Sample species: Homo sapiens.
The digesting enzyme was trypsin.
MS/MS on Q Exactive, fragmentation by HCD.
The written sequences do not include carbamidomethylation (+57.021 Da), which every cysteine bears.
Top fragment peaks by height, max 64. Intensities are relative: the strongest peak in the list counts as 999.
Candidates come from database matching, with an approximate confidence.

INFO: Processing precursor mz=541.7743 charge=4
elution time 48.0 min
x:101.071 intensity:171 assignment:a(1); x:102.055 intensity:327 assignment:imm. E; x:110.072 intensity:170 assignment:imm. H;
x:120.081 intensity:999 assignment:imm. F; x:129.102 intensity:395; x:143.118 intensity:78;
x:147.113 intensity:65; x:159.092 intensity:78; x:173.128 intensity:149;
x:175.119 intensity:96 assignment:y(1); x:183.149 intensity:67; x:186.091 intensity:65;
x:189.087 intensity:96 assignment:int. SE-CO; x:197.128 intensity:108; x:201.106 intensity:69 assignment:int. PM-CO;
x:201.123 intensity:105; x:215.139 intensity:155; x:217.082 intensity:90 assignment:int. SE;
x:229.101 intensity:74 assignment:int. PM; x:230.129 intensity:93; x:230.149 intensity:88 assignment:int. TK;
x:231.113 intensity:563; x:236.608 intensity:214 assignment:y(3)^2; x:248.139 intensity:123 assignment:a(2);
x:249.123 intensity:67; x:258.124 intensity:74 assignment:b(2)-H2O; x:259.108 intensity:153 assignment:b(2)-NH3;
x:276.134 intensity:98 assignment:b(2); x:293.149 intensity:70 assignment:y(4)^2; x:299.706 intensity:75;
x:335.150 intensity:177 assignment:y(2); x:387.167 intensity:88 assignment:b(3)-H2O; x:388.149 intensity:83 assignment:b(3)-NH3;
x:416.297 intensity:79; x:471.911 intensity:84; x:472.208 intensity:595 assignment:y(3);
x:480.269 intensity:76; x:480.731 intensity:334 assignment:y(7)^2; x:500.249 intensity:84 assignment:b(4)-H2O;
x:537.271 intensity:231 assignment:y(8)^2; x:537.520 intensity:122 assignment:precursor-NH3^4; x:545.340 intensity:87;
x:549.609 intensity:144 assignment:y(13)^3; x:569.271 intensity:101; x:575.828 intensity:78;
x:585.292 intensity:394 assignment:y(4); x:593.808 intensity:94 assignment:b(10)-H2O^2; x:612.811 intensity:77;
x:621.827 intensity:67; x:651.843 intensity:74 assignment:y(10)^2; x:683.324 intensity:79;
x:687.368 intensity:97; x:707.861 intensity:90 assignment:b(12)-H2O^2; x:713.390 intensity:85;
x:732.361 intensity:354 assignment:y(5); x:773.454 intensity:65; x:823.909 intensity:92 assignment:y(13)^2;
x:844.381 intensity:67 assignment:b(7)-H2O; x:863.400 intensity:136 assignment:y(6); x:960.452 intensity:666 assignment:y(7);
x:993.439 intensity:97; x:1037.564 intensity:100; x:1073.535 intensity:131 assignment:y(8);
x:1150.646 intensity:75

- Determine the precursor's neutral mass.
  Take the m/z, subtract 1.00728, multiply what remains by 4, and you get 2163.068 Da.

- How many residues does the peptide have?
  17 amino acid residues.

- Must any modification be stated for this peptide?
  No reportable modification.

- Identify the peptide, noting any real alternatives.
  QFELSEQTKLPMFLHCR [very strong]
Probable co-eluting peptide: VTFQLTYEEVLKR (3+, m/z 542.64): b(2) 201.123, y(3) 416.297, y(6) 773.454, y(8) 1037.564, y(9) 1150.646